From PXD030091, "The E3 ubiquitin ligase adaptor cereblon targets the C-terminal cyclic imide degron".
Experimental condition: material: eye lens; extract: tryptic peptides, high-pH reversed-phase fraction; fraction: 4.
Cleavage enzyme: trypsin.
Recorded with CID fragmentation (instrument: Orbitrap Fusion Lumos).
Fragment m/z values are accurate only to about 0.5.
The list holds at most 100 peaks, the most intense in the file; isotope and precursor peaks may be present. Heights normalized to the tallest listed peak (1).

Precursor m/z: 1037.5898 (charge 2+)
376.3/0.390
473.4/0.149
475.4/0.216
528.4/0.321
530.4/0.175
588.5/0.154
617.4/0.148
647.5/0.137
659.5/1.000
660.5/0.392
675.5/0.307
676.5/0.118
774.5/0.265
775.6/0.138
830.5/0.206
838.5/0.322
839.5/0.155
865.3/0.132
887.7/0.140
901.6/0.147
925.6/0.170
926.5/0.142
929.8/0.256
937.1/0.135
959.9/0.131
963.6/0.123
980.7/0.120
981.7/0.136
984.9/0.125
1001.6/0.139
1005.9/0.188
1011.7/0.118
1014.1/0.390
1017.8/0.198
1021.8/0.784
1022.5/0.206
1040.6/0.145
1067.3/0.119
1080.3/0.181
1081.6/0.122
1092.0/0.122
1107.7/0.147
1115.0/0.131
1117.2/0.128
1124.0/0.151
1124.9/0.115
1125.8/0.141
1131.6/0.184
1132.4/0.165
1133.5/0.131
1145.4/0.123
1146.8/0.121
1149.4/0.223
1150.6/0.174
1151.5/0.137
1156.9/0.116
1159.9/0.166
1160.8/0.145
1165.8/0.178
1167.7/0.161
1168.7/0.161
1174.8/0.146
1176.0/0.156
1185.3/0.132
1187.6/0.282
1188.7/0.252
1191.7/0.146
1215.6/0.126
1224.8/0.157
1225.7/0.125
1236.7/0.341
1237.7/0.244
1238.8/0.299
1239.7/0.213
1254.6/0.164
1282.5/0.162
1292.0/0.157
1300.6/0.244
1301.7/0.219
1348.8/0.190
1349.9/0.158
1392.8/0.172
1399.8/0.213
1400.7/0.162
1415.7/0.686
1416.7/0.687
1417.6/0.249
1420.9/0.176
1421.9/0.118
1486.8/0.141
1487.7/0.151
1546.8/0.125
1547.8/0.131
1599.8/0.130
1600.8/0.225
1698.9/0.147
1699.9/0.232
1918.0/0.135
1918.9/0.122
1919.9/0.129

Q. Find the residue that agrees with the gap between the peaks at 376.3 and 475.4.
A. Difference 99.1, in line with valine (V) (residue mass 99.1).

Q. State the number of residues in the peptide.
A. 14 residues long.

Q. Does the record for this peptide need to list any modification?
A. Yes, modified as follows: a TMT 6/10/11-plex tag on the N-terminus and a TMT 6/10/11-plex tag on K14.

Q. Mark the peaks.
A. [(376.3, "y1"), (475.4, "y2"), (528.4, "b3"), (588.5, "y3"), (647.5, "a4"), (659.5, "y4"), (660.5, "y4 13C"), (675.5, "b4"), (676.5, "b4 13C"), (774.5, "y5"), (775.6, "y5 13C"), (838.5, "b5"), (839.5, "b5 13C"), (887.7, "y6"), (925.6, "b6"), (1040.6, "b7"), (1187.6, "b8"), (1188.7, "b8 13C"), (1236.7, "y9"), (1237.7, "y9 13C"), (1300.6, "b9"), (1301.7, "b9 13C"), (1399.8, "y10"), (1400.7, "y10 13C"), (1415.7, "b10"), (1416.7, "b10 13C"), (1486.8, "b11"), (1487.7, "b11 13C"), (1546.8, "y11"), (1547.8, "y11 13C"), (1698.9, "b13")]

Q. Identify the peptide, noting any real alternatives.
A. (tmt)-GIQFYSDFIDALVK(tmt)
Estimated confidence: fairly confident

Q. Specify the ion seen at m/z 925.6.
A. The identity of the m/z 925.6 peak is b6: the first 6 residues (GIQFYS), charge 1+.